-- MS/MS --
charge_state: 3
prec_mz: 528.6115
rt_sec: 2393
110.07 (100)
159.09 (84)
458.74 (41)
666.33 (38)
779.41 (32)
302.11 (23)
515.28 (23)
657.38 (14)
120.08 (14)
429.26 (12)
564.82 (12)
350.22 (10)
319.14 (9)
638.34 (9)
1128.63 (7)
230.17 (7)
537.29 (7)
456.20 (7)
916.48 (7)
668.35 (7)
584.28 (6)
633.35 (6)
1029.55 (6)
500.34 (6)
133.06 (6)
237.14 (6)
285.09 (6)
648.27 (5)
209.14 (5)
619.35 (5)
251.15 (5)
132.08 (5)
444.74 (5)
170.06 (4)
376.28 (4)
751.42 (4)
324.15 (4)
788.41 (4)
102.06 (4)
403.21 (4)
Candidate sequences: {"[TMT6plex]-YSGELHLVHWN": 0.99}
Molecular formula: C71[13C]4H107N18[15N]O19 | Monoisotopic mass: 1582.8095 Da | Taxon: Rattus norvegicus | Neutral mass: 1582.813 Da | Order not fixed by the main ion series: Y1-G3
Peak assignments: y(1) = 133.06, y(2) = 319.14, y(3) = 456.20, y(5) = 668.35, y(6)++ = 403.21, b(3) = 537.29, b(4) = 666.33, b(5) = 779.41, b(6) = 916.48, b(6)++ = 458.74, b(7) = 1029.55, b(7)++ = 515.28, b(8) = 1128.63, b(8)++ = 564.82, b(9)++ = 633.35, y(2)-NH3 = 302.11, a(4) = 638.34, a(5) = 751.42, int VH-CO = 209.14, int VH = 237.14, int LH = 251.15, int HW = 324.15, int HLV = 350.22, immonium E = 102.06, immonium H = 110.07, immonium W = 159.09, intact tag = 230.17

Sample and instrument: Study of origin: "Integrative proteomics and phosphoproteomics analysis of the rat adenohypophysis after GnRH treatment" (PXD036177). Taxonomy: Rattus norvegicus. Conditions of this sample: material: adenohypophysis; multiplexed conditions: negative control and GnRH (gonadorelin) treated. Peptides were generated by digestion with trypsin. These are HCD spectra acquired on Q Exactive HF.